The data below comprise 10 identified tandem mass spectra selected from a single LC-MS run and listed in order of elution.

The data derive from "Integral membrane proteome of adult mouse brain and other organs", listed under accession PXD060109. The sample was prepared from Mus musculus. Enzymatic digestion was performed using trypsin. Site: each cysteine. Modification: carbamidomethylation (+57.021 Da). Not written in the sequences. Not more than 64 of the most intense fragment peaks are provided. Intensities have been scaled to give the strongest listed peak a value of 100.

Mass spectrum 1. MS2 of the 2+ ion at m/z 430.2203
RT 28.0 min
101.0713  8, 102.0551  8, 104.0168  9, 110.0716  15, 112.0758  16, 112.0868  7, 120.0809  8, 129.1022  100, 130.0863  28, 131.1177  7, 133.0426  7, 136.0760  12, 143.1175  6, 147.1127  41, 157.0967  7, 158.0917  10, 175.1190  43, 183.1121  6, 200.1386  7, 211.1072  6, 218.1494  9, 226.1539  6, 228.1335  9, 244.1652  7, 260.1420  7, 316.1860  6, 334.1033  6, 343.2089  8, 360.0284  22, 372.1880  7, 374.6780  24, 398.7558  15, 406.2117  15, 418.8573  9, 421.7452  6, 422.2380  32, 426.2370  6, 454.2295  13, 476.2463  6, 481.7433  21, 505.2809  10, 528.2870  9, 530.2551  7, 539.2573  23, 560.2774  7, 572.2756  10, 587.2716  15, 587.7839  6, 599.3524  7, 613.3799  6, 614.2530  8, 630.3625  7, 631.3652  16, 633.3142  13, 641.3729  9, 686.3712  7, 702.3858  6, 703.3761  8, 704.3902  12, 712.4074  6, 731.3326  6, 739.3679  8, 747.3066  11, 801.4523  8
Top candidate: [Gln->pyro-Glu]-QDKVCVK
Chance of being right: 90%
Alternatives: n/a
Fragment ions: [(101.0713, "immonium Q"), (129.1022, "y1-H2O"), (130.0863, "y1-NH3"), (133.0426, "immonium C(cam)"), (147.1127, "y1"), (406.2117, "y3"), (426.2370, "a4"), (454.2295, "b4"), (505.2809, "y4")]

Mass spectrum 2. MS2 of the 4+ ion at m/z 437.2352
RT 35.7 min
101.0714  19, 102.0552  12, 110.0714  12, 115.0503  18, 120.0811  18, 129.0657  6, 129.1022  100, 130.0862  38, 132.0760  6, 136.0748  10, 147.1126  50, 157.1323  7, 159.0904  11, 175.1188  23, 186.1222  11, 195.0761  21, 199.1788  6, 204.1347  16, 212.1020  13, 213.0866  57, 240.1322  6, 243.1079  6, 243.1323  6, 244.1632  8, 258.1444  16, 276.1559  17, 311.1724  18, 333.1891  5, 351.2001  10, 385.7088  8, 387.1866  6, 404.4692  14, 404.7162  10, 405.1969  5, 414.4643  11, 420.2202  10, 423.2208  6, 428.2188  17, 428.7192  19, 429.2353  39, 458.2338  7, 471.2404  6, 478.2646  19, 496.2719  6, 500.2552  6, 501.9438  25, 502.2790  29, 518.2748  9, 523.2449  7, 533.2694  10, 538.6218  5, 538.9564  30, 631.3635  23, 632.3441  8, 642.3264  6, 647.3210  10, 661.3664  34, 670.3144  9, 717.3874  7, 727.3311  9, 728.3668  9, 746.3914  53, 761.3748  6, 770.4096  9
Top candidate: GGQAGSHRPKPGPVSWK
Chance of being right: 90%
Alternatives: n/a
Fragment ions: [(101.0714, "immonium Q"), (110.0714, "immonium H"), (115.0503, "b2"), (129.1022, "y1-H2O"), (130.0862, "y1-NH3"), (147.1126, "y1"), (159.0904, "immonium W"), (243.1079, "b3"), (333.1891, "y2"), (351.2001, "int PGPV"), (385.7088, "y7^2+"), (420.2202, "y3"), (478.2646, "y13^3+"), (501.9438, "y14^3+"), (502.2790, "y14^3+ isotope"), (770.4096, "y7")]

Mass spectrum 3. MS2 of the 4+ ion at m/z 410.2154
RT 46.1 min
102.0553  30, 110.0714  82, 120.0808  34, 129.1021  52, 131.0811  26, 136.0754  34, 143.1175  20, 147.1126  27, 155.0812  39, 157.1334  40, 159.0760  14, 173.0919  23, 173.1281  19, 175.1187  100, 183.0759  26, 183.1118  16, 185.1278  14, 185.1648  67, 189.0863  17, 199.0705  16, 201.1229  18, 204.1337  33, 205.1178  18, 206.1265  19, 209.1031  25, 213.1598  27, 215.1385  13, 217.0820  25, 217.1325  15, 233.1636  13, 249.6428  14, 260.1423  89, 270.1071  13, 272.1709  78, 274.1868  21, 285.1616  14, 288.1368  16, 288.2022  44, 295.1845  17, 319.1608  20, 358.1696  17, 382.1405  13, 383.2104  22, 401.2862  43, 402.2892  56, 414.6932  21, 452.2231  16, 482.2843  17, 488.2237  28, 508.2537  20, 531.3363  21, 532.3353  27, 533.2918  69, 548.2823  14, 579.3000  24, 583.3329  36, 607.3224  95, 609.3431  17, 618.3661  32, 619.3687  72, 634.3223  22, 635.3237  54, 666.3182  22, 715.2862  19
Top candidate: AHKPYTEDLTAHVR
Chance of being right: 90%
Alternatives: n/a
Fragment ions: [(102.0553, "immonium E"), (110.0714, "immonium H"), (136.0754, "immonium Y"), (175.1187, "y1"), (206.1265, "y3^2+"), (209.1031, "b2"), (274.1868, "y2"), (482.2843, "y4"), (579.3000, "b5-H2O"), (583.3329, "y5")]

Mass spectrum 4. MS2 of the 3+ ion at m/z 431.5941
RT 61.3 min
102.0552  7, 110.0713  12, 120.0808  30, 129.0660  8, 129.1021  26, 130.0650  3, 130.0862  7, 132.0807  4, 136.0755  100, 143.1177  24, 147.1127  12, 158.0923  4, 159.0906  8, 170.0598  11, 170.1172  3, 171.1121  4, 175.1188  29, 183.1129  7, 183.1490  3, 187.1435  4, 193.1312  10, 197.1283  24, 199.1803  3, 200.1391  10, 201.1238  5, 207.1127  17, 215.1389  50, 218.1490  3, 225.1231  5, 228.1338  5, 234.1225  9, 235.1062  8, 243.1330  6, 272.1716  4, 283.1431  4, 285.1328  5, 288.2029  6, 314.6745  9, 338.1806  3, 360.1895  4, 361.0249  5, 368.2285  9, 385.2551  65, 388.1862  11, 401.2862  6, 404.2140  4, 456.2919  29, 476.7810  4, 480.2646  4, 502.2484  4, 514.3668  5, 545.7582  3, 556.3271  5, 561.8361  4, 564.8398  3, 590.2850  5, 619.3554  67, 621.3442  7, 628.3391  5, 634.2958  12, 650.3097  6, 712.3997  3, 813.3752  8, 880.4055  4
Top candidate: GLGIKQDIHLAK
Chance of being right: 90%
Alternatives: n/a
Fragment ions: [(110.0713, "immonium H"), (129.1021, "y1-H2O"), (130.0862, "y1-NH3"), (143.1177, "a2"), (147.1127, "y1"), (171.1121, "b2"), (200.1391, "a3"), (201.1238, "y2-NH3"), (218.1490, "y2"), (228.1338, "b3"), (476.7810, "y8^2+"), (561.8361, "y10^2+"), (712.3997, "b7")]

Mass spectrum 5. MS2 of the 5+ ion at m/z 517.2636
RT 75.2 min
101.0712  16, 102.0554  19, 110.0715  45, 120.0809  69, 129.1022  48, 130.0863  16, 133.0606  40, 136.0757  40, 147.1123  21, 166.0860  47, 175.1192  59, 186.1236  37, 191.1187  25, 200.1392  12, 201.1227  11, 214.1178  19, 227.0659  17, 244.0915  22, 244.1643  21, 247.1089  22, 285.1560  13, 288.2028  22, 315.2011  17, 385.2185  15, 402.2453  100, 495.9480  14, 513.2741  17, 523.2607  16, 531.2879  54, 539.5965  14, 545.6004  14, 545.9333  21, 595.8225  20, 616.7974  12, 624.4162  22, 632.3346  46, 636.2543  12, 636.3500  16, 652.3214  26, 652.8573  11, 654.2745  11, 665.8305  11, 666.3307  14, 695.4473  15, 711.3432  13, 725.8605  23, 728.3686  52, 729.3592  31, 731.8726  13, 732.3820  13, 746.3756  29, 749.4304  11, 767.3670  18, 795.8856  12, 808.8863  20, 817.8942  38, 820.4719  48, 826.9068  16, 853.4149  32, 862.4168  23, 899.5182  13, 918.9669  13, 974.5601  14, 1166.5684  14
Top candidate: DQQQRPLYHHFTTAINTENIR
Chance of being right: 99%
Alternatives: n/a
Fragment ions: [(101.0712, "immonium Q"), (102.0554, "immonium E"), (110.0715, "immonium H"), (120.0809, "immonium F"), (136.0757, "immonium Y"), (175.1192, "y1"), (227.0659, "b2-NH3"), (244.0915, "b2"), (288.2028, "y2"), (385.2185, "y3-NH3"), (402.2453, "y3"), (513.2741, "y4-H2O"), (531.2879, "y4"), (632.3346, "y5"), (652.3214, "b10^2+"), (725.8605, "b11^2+"), (728.3686, "y6-H2O"), (729.3592, "y6-NH3"), (746.3756, "y6"), (767.3670, "b12-H2O^2+"), (817.8942, "b13-H2O^2+"), (826.9068, "b13^2+"), (853.4149, "b14-H2O^2+"), (862.4168, "b14^2+"), (918.9669, "b15^2+"), (1166.5684, "b9")]

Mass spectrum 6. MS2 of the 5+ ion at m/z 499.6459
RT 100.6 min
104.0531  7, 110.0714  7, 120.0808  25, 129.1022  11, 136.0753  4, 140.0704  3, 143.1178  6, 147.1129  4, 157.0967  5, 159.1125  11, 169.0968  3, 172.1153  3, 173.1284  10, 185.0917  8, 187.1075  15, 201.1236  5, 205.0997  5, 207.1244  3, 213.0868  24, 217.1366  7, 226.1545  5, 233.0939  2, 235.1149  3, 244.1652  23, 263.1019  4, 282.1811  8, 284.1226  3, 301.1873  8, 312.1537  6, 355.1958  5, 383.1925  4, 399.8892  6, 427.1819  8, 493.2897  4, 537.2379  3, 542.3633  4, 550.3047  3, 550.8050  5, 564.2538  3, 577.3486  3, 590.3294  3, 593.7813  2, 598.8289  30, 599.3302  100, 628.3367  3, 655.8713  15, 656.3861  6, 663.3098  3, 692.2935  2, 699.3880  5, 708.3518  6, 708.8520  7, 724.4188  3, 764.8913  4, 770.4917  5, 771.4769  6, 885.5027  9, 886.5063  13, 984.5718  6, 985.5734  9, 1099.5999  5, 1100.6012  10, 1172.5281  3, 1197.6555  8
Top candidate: ETAVFDATMICSGHHIFPHVPK
Chance of being right: 90%
Alternatives: n/a
Fragment ions: [(104.0531, "immonium M"), (110.0714, "immonium H"), (120.0808, "immonium F"), (129.1022, "y1-H2O"), (147.1129, "y1"), (213.0868, "b2-H2O"), (226.1545, "y2-H2O"), (244.1652, "y2"), (284.1226, "b3-H2O"), (383.1925, "b4-H2O"), (577.3486, "y5"), (628.3367, "y11^2+"), (663.3098, "b6"), (708.3518, "y12^2+"), (708.8520, "y12^2+ isotope"), (724.4188, "y6"), (764.8913, "y13^2+")]
Further peaks fit a co-eluting peptide: VSLPDVDLDLKGPK, 3+, precursor 499.28. Ions: b2 187.1075, y3 301.1873, y5 542.3633, y8 885.5027, y9 984.5718, y10 1099.5999

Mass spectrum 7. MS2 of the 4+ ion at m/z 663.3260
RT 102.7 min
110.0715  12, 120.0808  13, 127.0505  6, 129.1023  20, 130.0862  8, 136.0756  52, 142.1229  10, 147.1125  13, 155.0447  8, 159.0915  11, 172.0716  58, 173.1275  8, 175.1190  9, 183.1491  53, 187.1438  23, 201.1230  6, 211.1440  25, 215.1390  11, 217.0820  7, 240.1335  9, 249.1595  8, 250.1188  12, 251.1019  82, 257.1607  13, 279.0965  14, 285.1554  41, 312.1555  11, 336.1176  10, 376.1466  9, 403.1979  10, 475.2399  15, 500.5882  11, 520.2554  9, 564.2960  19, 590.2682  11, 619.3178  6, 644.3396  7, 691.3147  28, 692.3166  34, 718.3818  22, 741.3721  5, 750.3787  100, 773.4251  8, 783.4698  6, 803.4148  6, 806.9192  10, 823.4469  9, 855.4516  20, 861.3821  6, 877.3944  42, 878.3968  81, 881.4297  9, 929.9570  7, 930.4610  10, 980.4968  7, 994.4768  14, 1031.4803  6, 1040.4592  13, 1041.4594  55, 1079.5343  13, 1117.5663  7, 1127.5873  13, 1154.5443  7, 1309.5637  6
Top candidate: ITDYGLESFRDPEPEQGHTLFAK
Chance of being right: 90%
Alternatives: n/a
Fragment ions: [(110.0715, "immonium H"), (120.0808, "immonium F"), (129.1023, "y1-H2O"), (130.0862, "y1-NH3"), (136.0756, "immonium Y"), (147.1125, "y1"), (187.1438, "a2"), (201.1230, "y2-NH3"), (215.1390, "b2"), (312.1555, "b3-H2O"), (336.1176, "int DYG"), (564.2960, "y10^2+"), (691.3147, "b18^3+"), (773.4251, "y7"), (929.9570, "y16^2+"), (930.4610, "y16^2+ isotope"), (994.4768, "y17^2+"), (1079.5343, "y19^2+"), (1127.5873, "y10")]
Further peaks fit a co-eluting peptide: GNLYWTDWNR, 2+, precursor 662.81. Ions: b2 172.0716, y1 175.1190, b3 285.1554, y3 475.2399, y4 590.2682, y6 877.3944, y7 1040.4592

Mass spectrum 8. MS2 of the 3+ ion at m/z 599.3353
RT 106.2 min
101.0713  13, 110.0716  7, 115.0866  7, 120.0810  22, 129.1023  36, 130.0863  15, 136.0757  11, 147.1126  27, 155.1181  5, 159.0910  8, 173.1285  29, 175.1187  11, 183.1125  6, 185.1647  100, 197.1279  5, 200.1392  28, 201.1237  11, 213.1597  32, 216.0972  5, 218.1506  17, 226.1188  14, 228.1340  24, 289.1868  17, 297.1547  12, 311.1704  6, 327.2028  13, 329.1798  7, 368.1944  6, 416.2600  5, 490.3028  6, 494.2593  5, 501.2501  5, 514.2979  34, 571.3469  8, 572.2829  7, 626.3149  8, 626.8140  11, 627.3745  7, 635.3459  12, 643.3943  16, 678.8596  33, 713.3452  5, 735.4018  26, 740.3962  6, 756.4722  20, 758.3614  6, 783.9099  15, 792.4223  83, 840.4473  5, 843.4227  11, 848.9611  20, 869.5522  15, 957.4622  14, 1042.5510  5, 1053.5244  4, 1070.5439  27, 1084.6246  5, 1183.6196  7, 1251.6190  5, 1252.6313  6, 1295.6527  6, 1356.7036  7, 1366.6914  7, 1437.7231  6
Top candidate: VLNLSEELRDIPQAAK
Chance of being right: 99%
Alternatives: n/a
Fragment ions: [(101.0713, "immonium Q"), (129.1023, "y1-H2O"), (130.0863, "y1-NH3"), (147.1126, "y1"), (185.1647, "a2"), (200.1392, "y2-H2O"), (201.1237, "y2-NH3"), (213.1597, "b2"), (218.1506, "y2"), (226.1188, "int PQ"), (228.1340, "int LN"), (289.1868, "y3"), (297.1547, "int PQA"), (327.2028, "b3"), (368.1944, "int PQAA"), (514.2979, "y5"), (635.3459, "y11^2+"), (678.8596, "y12^2+"), (735.4018, "y13^2+"), (783.9099, "y14-NH3^2+"), (792.4223, "y14^2+"), (840.4473, "y15-NH3^2+"), (848.9611, "y15^2+"), (1356.7036, "y12")]
Further peaks fit a co-eluting peptide: LSQLLNLQLR, 2+, precursor 599.37. Ions: y1 175.1187, b3 329.1798, y3 416.2600, y6 756.4722, y7 869.5522

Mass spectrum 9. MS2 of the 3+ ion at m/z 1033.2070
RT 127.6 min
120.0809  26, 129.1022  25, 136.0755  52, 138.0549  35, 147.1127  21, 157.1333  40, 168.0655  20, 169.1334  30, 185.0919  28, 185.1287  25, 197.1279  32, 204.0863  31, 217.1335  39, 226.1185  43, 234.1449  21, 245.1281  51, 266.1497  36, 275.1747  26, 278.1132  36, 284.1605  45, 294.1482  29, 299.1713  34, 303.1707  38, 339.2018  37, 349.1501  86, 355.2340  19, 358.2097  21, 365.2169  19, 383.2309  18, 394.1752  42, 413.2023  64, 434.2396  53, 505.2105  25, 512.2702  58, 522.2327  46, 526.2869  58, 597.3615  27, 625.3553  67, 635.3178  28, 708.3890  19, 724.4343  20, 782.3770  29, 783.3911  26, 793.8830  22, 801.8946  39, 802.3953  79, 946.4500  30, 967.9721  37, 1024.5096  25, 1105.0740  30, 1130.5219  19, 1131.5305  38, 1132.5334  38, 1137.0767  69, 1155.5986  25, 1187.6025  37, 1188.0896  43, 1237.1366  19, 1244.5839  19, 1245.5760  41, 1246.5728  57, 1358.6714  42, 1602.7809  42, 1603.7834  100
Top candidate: VPSVEIVTPQLPTVEVEKEQLEMVEM[Oxidation]K
Chance of being right: 85%
Alternatives: VPSVEIVTPQLPTVEVEKEQLEM[Oxidation]VEMK (5%)
Too few site-determining ions to place the modification firmly.
Fragment ions for the first candidate: [(129.1022, "y1-H2O"), (147.1127, "y1"), (169.1334, "a2"), (197.1279, "b2"), (266.1497, "b3-H2O"), (284.1605, "b3"), (294.1482, "y2"), (339.2018, "int PQL"), (355.2340, "a4"), (365.2169, "b4-H2O"), (383.2309, "b4"), (413.2023, "int PSVE"), (512.2702, "b5"), (526.2869, "int PSVEI"), (597.3615, "a6"), (625.3553, "b6"), (724.4343, "b7"), (967.9721, "y16^2+"), (1024.5096, "y17^2+"), (1105.0740, "y19-CH4SO^2+"), (1137.0767, "y19^2+"), (1155.5986, "y20-CH4SO^2+"), (1187.6025, "y20^2+"), (1237.1366, "y21^2+")]
Further peaks fit a co-eluting peptide: AIGGYPFLNGQYFIQCSK, 2+, precursor 1032.01. Ions: b2 185.1287, y2 234.1449, b4 299.1713, y3 394.1752, y4 522.2327, y5 635.3178

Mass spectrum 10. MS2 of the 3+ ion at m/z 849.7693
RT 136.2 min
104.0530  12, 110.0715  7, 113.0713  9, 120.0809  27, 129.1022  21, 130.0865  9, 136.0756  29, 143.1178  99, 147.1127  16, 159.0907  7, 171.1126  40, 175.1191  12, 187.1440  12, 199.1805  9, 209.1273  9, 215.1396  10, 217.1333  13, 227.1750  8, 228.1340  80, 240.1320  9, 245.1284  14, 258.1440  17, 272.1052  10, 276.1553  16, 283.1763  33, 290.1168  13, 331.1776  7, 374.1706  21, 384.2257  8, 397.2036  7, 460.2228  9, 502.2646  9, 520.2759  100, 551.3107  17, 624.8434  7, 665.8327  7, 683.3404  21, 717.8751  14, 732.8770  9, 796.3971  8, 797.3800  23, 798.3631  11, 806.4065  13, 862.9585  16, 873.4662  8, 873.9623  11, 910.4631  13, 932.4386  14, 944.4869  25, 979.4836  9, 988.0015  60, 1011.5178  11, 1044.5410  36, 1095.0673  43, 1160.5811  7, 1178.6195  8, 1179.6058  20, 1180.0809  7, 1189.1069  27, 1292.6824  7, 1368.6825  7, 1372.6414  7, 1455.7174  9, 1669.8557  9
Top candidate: GLGMTLSYLFREPATINYPFEK
Chance of being right: 99%
Alternatives: n/a
Fragment ions: [(104.0530, "immonium M"), (120.0809, "immonium F"), (129.1022, "y1-H2O"), (130.0865, "y1-NH3"), (136.0756, "immonium Y"), (143.1178, "a2"), (147.1127, "y1"), (171.1126, "b2"), (187.1440, "int TL-CO"), (215.1396, "int TL"), (217.1333, "int PF-CO"), (228.1340, "b3"), (245.1284, "int PF"), (258.1440, "y2-H2O"), (272.1052, "int GMT-H2O"), (276.1553, "y2"), (290.1168, "int GMT"), (374.1706, "int PFE"), (460.2228, "b5"), (502.2646, "y4-H2O"), (520.2759, "y4"), (683.3404, "y5"), (732.8770, "y12^2+"), (797.3800, "y6"), (806.4065, "y13^2+"), (862.9585, "y14^2+"), (910.4631, "y7"), (944.4869, "y15^2+"), (979.4836, "y16-NH3^2+"), (988.0015, "y16^2+"), (1011.5178, "y8"), (1044.5410, "y17^2+"), (1095.0673, "y18^2+"), (1160.5811, "y19^2+"), (1179.6058, "y10"), (1180.0809, "y20-H2O^2+"), (1189.1069, "y20^2+"), (1368.6825, "b12")]